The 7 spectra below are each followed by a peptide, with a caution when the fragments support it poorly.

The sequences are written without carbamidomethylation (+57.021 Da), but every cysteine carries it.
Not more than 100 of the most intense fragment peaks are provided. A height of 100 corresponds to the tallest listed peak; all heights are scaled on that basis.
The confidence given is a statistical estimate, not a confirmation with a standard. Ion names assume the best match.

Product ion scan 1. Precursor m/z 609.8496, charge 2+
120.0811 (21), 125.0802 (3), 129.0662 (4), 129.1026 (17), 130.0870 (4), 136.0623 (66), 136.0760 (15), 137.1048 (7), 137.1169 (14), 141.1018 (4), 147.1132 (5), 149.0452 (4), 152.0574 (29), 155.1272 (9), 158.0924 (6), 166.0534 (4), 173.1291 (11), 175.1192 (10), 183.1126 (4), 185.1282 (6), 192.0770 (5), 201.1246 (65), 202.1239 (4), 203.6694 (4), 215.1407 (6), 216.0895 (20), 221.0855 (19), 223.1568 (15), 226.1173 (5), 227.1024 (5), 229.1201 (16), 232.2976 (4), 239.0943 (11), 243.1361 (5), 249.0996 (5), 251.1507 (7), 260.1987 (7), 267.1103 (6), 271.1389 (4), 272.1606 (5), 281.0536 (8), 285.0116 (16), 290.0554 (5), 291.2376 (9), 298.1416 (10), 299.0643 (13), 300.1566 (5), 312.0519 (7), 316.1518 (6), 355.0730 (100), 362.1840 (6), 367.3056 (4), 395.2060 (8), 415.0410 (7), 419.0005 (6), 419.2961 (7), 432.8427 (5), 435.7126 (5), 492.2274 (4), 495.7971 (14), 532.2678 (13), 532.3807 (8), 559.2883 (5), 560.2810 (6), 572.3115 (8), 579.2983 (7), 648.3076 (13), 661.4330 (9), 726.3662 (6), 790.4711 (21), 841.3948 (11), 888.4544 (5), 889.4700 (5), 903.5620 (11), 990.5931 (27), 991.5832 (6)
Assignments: 155.1272 [y1 +K(+8.01)], 291.2376 [y2 +K(+8.01)], 419.2961 [y3 +Q], 532.3807 [y4 +I], 661.4330 [y5 +E], 790.4711 [y6 +E], 903.5620 [y7 +L], 990.5931 [y8 +S], 495.7971 [y8²⁺], 229.1201 [b2 +DL], 316.1518 [b3 +S], 137.1169 [y1-H2O], 298.1416 [b3-H2O], 201.1246 [a2], 202.1239 [a2 isotope], 991.5832 [y8 isotope]
Call: DLSLEEIQK(+8.01)K(+8.01) [99%]
PTMs: a heavy SILAC label on K9 and a heavy SILAC label on K10 | Error: +0.7 ppm

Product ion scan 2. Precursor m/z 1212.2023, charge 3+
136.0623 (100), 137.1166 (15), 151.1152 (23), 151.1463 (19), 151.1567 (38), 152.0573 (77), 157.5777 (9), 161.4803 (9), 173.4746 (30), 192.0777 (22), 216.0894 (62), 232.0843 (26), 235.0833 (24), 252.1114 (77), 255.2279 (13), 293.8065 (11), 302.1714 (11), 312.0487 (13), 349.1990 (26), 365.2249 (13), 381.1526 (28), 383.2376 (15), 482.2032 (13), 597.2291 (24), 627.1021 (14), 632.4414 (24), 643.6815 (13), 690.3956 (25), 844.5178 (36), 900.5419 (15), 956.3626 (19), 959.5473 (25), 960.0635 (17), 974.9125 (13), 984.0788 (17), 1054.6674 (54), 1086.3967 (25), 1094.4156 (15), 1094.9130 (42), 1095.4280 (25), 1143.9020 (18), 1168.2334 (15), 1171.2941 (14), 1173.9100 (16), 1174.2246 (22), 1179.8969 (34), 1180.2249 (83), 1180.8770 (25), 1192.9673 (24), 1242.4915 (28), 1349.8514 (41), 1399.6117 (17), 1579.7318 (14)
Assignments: none
Call: no reliable match

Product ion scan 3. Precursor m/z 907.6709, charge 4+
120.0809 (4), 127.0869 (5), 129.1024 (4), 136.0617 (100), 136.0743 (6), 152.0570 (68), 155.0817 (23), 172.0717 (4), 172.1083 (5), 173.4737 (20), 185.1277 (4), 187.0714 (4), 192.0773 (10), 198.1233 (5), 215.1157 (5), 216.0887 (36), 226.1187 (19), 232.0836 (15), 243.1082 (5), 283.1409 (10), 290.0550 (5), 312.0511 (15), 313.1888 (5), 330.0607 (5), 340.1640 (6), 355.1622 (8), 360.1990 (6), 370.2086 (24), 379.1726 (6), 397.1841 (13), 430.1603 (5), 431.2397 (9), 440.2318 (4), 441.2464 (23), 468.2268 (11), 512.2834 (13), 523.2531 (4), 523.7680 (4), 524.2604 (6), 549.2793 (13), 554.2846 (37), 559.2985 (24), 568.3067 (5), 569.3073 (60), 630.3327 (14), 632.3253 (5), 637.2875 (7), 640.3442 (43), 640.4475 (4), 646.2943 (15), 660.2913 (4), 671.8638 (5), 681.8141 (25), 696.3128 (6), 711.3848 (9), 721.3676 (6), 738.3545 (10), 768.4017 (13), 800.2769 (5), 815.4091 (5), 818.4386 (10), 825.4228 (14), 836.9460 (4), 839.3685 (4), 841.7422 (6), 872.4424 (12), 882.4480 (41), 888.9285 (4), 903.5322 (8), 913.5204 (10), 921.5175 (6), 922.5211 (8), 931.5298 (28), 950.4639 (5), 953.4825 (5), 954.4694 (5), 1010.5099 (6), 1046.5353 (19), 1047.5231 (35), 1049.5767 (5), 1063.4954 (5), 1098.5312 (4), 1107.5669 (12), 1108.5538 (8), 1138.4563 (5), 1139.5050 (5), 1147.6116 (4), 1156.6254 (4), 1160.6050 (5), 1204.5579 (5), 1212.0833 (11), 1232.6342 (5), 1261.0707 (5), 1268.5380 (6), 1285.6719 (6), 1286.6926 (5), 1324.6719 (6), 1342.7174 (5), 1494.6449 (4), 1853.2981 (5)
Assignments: none
Call: none found

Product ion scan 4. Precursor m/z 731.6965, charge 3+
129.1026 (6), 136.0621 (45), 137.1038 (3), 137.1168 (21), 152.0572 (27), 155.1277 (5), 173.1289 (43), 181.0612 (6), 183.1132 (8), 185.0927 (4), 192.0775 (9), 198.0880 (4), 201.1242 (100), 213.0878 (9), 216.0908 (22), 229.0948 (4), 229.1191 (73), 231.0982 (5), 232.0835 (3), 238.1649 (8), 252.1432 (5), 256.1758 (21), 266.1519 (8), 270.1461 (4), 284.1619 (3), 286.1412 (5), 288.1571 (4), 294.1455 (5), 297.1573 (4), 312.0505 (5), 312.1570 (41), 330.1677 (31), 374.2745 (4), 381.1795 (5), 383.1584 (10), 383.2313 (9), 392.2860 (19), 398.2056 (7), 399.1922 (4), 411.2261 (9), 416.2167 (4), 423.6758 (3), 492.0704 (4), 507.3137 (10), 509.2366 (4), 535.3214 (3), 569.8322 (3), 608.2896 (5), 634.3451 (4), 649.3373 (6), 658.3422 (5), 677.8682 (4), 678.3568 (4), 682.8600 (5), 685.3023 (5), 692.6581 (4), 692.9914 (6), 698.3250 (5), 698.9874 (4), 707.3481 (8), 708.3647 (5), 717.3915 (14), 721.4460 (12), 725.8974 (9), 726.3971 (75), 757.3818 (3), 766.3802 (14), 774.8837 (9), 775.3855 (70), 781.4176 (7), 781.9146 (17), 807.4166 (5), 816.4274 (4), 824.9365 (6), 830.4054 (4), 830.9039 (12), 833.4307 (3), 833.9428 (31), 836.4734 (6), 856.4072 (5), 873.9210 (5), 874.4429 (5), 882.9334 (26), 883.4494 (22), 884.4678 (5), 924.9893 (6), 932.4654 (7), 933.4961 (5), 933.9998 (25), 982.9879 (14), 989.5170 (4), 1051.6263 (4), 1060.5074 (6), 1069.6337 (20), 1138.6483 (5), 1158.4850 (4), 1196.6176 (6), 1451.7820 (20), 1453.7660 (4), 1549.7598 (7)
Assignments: 155.1277 [y1 +K(+8.01)], 256.1758 [y2 +T], 392.2860 [y3 +K(+8.01)], 507.3137 [y4 +D], 721.4460 [y6 +TI], 836.4734 [y7 +D], 1069.6337 [y9 +PK(+8.01)], 535.3214 [y9²⁺], 1549.7598 [y13], 775.3855 [y13²⁺], 882.9334 [y15²⁺ +SQ], 932.4654 [y16²⁺ +V], 982.9879 [y17²⁺ +T], 229.1191 [b2 +VE], 330.1677 [b3 +T], 137.1168 [y1-H2O], 238.1649 [y2-H2O], 374.2745 [y3-H2O], 1051.6263 [y9-H2O], 1138.6483 [y10-H3PO4], 569.8322 [y10-H3PO4²⁺], 677.8682 [y12-H3PO4²⁺], 1451.7820 [y13-H3PO4], 726.3971 [y13-H3PO4²⁺], 766.3802 [y13-H2O²⁺], 830.4054 [y14-H2O²⁺], 830.9039 [y14-NH3²⁺], 833.9428 [y15-H3PO4²⁺], 873.9210 [y15-H2O²⁺], 933.9998 [y17-H3PO4²⁺], 312.1570 [b3-H2O], 411.2261 [b4-H2O], 201.1242 [a2], 185.0927 [int PS], 213.0878 [int ET-H2O], 231.0982 [int ET], 252.1432 [int K(+8.01)D], 270.1461 [int TVS-H2O], 288.1571 [int TVS], 416.2167 [int TVSQ], 678.3568 [int PK(+8.01)DTID], 883.4494 [y15²⁺ isotope]
Call: VETVSQPSES(+79.97)PK(+8.01)DTIDK(+8.01)TK(+8.01) [98%]
PTMs: phosphorylation on S10, a heavy SILAC label on K12, a heavy SILAC label on K17 and a heavy SILAC label on K19 | Error: +0.0 ppm

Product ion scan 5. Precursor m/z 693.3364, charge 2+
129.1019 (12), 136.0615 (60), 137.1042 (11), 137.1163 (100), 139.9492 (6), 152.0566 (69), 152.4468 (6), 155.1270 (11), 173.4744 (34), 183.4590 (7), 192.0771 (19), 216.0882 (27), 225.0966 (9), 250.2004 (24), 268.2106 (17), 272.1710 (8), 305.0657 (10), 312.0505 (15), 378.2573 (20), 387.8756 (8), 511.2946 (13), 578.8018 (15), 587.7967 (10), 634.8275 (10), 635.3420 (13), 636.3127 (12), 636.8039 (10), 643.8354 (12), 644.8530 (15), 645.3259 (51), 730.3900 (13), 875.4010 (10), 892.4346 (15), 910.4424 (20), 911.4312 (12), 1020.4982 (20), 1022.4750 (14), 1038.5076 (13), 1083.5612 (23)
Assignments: 155.1270 [y1 +K(+8.01)], 268.2106 [y2 +L], 511.2946 [y4 +NE], 636.8039 [y10²⁺], 250.2004 [b2 +IK(+8.01)], 378.2573 [b3 +Q], 137.1163 [y1-H2O], 910.4424 [y8-H3PO4], 1038.5076 [y9-H3PO4], 587.7967 [y10-H3PO4²⁺], 1020.4982 [b9-H3PO4], 911.4312 [y8-H3PO4 isotope]
Call: IK(+8.01)QS(+79.97)SQDNELK(+8.01) [60%] / IK(+8.01)QSS(+79.97)QDNELK(+8.01) [40%]

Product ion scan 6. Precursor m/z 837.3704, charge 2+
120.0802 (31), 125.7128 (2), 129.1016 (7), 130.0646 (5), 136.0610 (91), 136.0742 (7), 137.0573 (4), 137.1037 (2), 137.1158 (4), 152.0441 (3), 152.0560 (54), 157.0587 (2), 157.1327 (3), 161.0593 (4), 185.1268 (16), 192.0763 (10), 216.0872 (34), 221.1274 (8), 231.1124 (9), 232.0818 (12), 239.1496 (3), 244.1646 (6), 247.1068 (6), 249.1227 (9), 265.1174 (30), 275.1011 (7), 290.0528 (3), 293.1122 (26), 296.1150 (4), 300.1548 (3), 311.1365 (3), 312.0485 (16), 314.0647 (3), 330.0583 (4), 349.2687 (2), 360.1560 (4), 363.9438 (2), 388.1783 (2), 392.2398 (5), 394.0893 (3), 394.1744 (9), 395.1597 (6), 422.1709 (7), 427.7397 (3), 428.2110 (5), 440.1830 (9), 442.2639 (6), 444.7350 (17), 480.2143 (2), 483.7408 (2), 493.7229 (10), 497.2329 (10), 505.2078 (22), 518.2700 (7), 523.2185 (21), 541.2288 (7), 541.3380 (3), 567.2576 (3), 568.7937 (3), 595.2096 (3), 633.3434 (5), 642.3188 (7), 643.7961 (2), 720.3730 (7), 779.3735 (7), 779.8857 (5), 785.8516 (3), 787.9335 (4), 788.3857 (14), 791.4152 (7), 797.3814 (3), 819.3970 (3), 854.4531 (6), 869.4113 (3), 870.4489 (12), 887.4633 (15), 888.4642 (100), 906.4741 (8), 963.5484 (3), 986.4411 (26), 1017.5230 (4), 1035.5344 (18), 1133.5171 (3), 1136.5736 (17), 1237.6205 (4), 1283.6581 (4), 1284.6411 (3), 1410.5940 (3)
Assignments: 185.1268 [y1 +R(+10.01)], 300.1548 [y2 +D], 428.2110 [y3 +Q], 595.2096 [y4 +S(+79.97)], 986.4411 [y8], 493.7229 [y8²⁺], 1133.5171 [y9 +F], 567.2576 [y9²⁺], 293.1122 [b2 +EY], 440.1830 [b3 +F], 541.2288 [b4 +T], 497.2329 [y4-H3PO4], 633.3434 [y5-H3PO4], 720.3730 [y6-H3PO4], 791.4152 [y7-H3PO4], 888.4642 [y8-H3PO4], 444.7350 [y8-H3PO4²⁺], 1035.5344 [y9-H3PO4], 518.2700 [y9-H3PO4²⁺], 1136.5736 [y10-H3PO4], 568.7937 [y10-H3PO4²⁺], 1283.6581 [y11-H3PO4], 275.1011 [b2-H2O], 422.1709 [b3-H2O], 523.2185 [b4-H2O], 265.1174 [a2], 788.3857 [prec-H3PO4²⁺], 221.1274 [int FT-CO], 231.1124 [int FT-H2O], 249.1227 [int FT], 311.1365 [int YF], 392.2398 [int PASK(+8.01)], 120.0802 [imm F], 136.0742 [imm Y], 1284.6411 [y11-H3PO4 isotope]
Call: EYFTFPASK(+8.01)S(+79.97)QDR(+10.01) [99%]
PTMs: a heavy SILAC label on K9, phosphorylation on S10 and a heavy SILAC label on R13 | Error: +0.6 ppm

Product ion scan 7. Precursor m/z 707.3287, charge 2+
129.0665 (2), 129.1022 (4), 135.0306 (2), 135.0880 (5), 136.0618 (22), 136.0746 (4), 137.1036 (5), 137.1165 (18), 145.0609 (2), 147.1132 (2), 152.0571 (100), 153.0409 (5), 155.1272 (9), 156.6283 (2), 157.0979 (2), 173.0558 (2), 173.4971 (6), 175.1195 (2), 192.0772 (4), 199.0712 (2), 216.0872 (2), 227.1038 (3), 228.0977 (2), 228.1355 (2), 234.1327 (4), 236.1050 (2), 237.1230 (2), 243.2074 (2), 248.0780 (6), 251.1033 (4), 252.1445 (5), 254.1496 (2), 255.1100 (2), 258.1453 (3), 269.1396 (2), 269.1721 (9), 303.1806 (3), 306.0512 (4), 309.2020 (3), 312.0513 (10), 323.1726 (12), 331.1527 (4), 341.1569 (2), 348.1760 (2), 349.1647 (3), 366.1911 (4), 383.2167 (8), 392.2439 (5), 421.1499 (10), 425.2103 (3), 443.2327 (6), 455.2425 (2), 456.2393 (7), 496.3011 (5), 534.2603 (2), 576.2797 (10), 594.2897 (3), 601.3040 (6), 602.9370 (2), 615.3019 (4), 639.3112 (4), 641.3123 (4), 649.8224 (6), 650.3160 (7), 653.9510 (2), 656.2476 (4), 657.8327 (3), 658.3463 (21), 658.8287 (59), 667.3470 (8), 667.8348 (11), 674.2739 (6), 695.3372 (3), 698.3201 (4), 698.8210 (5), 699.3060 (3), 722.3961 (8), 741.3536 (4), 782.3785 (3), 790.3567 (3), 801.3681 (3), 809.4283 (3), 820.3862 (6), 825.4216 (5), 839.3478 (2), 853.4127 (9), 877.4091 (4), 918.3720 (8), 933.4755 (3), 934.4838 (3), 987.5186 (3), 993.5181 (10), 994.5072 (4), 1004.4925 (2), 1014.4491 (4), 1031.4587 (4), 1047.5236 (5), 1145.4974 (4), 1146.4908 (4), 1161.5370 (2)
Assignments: 155.1272 [y1 +K(+8.01)], 269.1721 [y2 +N], 383.2167 [y3 +N], 496.3011 [y4 +L], 722.3961 [y6 +PE], 809.4283 [y7 +S], 993.5181 [y9 +PS], 254.1496 [b2 +SR(+10.01)], 421.1499 [b3 +S(+79.97)], 918.3720 [b8], 1031.4587 [b9 +L], 1145.4974 [b10 +N], 137.1165 [y1-H2O], 252.1445 [y2-NH3], 366.1911 [y3-NH3], 237.1230 [b2-NH3], 323.1726 [b3-H3PO4], 594.2897 [b6-H3PO4], 820.3862 [b8-H3PO4], 933.4755 [b9-H3PO4], 1047.5236 [b10-H3PO4], 658.3463 [prec-H3PO4²⁺], 698.3201 [prec-H2O²⁺], 698.8210 [prec-NH3²⁺], 934.4838 [b9-H3PO4 isotope], 994.5072 [y9 isotope], 1146.4908 [b10 isotope]
Call: SR(+10.01)S(+79.97)PSSPELNNK(+8.01) [98%]
PTMs: a heavy SILAC label on R2, phosphorylation on S3 and a heavy SILAC label on K12 | Error: +0.9 ppm

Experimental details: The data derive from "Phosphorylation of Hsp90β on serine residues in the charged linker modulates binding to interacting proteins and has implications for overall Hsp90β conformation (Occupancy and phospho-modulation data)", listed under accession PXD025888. The sample was obtained from Homo sapiens. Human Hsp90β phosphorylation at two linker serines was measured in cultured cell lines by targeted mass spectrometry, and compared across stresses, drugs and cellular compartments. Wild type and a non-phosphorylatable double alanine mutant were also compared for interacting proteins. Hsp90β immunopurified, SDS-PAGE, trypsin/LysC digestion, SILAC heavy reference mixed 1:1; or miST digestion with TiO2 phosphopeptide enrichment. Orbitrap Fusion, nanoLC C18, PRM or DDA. Instrument = Orbitrap Fusion.